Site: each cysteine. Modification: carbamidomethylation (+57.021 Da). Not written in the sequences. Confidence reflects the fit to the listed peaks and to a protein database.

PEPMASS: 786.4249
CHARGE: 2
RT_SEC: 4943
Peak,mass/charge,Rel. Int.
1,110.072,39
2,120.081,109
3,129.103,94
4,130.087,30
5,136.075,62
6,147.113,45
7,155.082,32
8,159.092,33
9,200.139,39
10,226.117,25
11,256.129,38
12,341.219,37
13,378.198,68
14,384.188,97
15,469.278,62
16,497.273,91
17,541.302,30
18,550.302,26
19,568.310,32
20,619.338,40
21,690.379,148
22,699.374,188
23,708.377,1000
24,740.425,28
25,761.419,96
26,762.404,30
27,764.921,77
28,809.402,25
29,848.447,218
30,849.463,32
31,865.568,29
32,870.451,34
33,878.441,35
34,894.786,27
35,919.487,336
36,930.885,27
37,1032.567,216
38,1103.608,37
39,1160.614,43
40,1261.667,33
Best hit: [+43.0058]-IPGTGALASAAAAVSGSK, probability 99%
PTMs: carbamylation on the N-terminus
Calculated monoisotopic mass: 1570.8315 Da
Precursor error: +2.4 ppm
Cleavages seen: 12 of 17
Source protein: Reticulon-2 (RTN2, O75298)
Labelled peaks: 129.103 -> a1, 130.087 -> y1-NH3, 147.113 -> y1, 155.082 -> PG internal, 256.129 -> PGT internal, 378.198 -> y4, 384.188 -> PGTGA internal, 497.273 -> PGTGAL internal, 619.338 -> y7, 690.379 -> y8, 699.374 -> y17-H2O++, 708.377 -> y17++, 761.419 -> y9, 848.447 -> y10, 919.487 -> y11, 1032.567 -> y12, 1103.608 -> y13, 1160.614 -> y14, 1261.667 -> y15

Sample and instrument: The sample analysed here came from Homo sapiens. Experimental condition: strain: U2OS; treatment: untreated; time: 0 h; extract: His10-SUMO-2 conjugate purification (denaturing). The peptides come from proteins digested with trypsin. Fragmentation by HCD.